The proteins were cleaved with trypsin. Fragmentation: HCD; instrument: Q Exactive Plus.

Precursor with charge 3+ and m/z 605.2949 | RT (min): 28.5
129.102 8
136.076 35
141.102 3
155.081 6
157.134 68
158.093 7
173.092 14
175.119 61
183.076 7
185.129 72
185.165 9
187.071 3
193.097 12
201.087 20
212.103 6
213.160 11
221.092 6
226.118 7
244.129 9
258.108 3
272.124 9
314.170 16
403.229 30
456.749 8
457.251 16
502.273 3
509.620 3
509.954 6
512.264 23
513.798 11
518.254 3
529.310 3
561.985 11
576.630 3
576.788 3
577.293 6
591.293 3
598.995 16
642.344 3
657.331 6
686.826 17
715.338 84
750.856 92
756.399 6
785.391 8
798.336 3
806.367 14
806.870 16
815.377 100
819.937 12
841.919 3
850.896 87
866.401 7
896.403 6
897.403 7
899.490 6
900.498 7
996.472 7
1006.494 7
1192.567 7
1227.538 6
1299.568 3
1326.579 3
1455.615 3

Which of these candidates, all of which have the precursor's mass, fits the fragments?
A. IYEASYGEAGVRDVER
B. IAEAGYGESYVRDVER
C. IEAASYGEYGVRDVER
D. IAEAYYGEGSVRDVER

B. b and y ions matched to peaks: 4 for A, 12 for B, 7 for C and 10 for D.

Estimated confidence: secure
Peak labels:
136.08,imm. Y
157.13,a2
158.09,y1-NH3
173.09,internal AE-CO
175.12,y1
183.08,internal AE-H2O
185.13,b2
187.07,internal GE
193.10,internal GY-CO
201.09,internal AE
221.09,internal GY
258.11,internal EAG
272.12,internal AEA
314.17,b3
403.23,y3
512.26,y8^2+
518.25,y4
576.79,y9^2+
657.33,y5-NH3
686.83,y11^2+
715.34,y12^2+
750.86,y13^2+
756.40,y6-NH3
806.37,y14-H2O^2+
806.87,y14-NH3^2+
815.38,y14^2+
850.90,y15^2+
1006.49,y8-NH3
1192.57,y10-NH3